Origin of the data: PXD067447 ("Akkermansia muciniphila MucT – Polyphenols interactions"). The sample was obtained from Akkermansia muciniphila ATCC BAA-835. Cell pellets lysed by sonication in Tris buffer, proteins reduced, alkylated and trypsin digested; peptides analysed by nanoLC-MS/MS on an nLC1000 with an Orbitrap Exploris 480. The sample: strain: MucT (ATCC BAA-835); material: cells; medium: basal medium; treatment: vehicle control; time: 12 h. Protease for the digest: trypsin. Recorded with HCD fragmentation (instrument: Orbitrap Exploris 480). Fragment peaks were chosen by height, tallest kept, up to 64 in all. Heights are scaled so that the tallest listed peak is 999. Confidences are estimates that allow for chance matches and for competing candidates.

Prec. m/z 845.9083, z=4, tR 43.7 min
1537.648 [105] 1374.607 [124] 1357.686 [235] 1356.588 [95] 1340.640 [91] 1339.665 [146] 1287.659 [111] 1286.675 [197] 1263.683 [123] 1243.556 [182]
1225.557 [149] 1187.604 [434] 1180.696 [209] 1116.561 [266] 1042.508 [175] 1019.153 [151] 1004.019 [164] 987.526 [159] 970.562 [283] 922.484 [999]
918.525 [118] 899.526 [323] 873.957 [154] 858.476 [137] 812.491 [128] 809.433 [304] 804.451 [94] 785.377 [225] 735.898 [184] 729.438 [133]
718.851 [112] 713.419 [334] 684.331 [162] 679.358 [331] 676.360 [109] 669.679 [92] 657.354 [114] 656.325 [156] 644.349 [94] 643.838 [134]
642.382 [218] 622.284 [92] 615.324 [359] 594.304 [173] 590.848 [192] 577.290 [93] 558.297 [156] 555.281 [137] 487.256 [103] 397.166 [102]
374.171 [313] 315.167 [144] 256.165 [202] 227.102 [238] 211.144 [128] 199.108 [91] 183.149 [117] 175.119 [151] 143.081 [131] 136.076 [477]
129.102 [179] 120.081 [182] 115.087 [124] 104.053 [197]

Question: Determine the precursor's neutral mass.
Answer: Neutral mass: 3379.604 Da; formula: (m/z − 1.00728) × 4.

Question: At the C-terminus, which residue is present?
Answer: Arginine (R).

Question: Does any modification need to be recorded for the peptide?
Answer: No, nothing to report.

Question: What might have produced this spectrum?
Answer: {"AAIAGETHEFESMYPEFIAVAEEEGQKAAVR": 0.99}

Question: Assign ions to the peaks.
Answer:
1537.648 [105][b14+] 1374.607 [124][b13+] 1357.686 [235][unknown] 1356.588 [95][b13-H2O+] 1340.640 [91][unknown] 1339.665 [146][unknown] 1287.659 [111][unknown] 1286.675 [197][y12+] 1263.683 [123][unknown] 1243.556 [182][b12+]
1225.557 [149][b12-H2O+] 1187.604 [434][y11+] 1180.696 [209][unknown] 1116.561 [266][y10+] 1042.508 [175][unknown] 1019.153 [151][unknown] 1004.019 [164][y18++] 987.526 [159][y9+] 970.562 [283][unknown] 922.484 [999][y17++]
918.525 [118][unknown] 899.526 [323][unknown] 873.957 [154][y16++] 858.476 [137][y8+] 812.491 [128][unknown] 809.433 [304][y15++] 804.451 [94][unknown] 785.377 [225][y21+++] 735.898 [184][y14++] 729.438 [133][y7+]
718.851 [112][unknown] 713.419 [334][unknown] 684.331 [162][unknown] 679.358 [331][y13++] 676.360 [109][unknown] 669.679 [92][y18+++] 657.354 [114][unknown] 656.325 [156][unknown] 644.349 [94][unknown] 643.838 [134][y12++]
642.382 [218][unknown] 622.284 [92][b12++] 615.324 [359][y17+++] 594.304 [173][y11++] 590.848 [192][unknown] 577.290 [93][unknown] 558.297 [156][internal PEFIA] 555.281 [137][unknown] 487.256 [103][internal PEFI] 397.166 [102][unknown]
374.171 [313][internal PEF] 315.167 [144][unknown] 256.165 [202][b3+] 227.102 [238][internal PE] 211.144 [128][unknown] 199.108 [91][internal PE-CO] 183.149 [117][unknown] 175.119 [151][y1+] 143.081 [131][b2+] 136.076 [477][immonium Y]
129.102 [179][unknown] 120.081 [182][immonium F] 115.087 [124][a2+] 104.053 [197][immonium M]

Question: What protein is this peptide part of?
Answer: Rubrerythrin (Amuc_0865, B2UQG3), residues 84 to 114.

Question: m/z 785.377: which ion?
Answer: The peak at m/z 785.377 belongs to y21+++, i.e. the last 21 residues (ESMYPEFIAVAEEEGQKAAVR), charge 3+.